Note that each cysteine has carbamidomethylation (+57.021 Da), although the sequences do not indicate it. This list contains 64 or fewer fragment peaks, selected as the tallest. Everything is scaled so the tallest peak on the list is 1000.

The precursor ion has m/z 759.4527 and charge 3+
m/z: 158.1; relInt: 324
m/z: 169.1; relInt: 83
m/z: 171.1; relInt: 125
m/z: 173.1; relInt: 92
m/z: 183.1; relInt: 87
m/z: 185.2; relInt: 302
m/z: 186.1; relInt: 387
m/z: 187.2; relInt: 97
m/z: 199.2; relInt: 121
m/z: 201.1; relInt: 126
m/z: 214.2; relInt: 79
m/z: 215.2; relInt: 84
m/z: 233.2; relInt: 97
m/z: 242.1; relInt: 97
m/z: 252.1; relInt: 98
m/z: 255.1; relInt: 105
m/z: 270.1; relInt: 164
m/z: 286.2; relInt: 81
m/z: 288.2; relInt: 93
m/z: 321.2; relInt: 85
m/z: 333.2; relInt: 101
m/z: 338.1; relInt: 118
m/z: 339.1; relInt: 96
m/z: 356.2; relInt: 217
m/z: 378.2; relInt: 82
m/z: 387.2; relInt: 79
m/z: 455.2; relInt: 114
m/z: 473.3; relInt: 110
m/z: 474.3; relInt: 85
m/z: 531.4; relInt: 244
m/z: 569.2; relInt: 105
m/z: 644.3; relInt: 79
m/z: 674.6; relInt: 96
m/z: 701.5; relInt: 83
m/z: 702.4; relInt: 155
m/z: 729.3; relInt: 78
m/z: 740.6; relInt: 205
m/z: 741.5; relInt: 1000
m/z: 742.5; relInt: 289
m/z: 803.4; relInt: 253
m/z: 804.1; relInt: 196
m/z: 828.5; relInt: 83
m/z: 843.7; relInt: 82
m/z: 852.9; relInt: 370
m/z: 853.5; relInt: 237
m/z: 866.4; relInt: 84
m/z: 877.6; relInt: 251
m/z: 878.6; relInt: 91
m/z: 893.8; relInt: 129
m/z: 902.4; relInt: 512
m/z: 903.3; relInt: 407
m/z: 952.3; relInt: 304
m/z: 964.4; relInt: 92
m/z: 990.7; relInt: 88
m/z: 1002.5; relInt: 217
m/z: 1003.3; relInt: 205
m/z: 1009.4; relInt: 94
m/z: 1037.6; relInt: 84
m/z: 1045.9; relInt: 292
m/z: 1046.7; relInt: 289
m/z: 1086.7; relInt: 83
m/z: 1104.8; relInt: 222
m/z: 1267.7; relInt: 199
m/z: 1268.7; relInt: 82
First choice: NASTVVVSDK[Label:13C(6)15N(2)]YNLK[Label:13C(6)15N(2)]PIPLK[Label:13C(6)15N(2)]R[Label:13C(6)15N(4)]
Assignment confidence: 99%
Alternatives: n/a
Chemical formula: C77[13C]24H172N18[15N]10O29; Calculated mass: 2275.3354 Da; Matched intensity: 55%; Bonds covered: 15 of 19; Source protein: Serine/threonine-protein phosphatase 1 regulatory subunit 10 (PPP1R10, Q96QC0); Protein positions: 226-245; Taxon: Homo sapiens; Precursor neutral mass: 2275.336 Da; Residues the ladder does not order: N1-A2, S8-D9, P15-I16, P17-L18
Ion assignments: 158.1 = a2 | 169.1 = b2-NH3 | 185.2 = y1 | 186.1 = b2 | 255.1 = b3-H2O | 321.2 = y2 | 356.2 = b4-H2O | 455.2 = b5-H2O | 473.3 = b5 | 531.4 = y4 | 702.4 = y11++ | 741.5 = y6 | 742.5 = y6 isotope | 803.4 = y13++ | 852.9 = y14++ | 877.6 = y7 | 878.6 = y7 isotope | 902.4 = y15++ | 952.3 = y16++ | 990.7 = y8 | 1002.5 = y17++ | 1104.8 = y9 | 1267.7 = y10 | 1268.7 = y10 isotope

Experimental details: This sample is of Homo sapiens origin. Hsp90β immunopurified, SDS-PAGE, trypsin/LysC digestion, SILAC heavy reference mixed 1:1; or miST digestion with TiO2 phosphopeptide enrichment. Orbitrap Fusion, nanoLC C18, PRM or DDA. The measurements were made on Orbitrap Fusion. Low-resolution MS/MS; allow 0.5 m/z on fragment masses.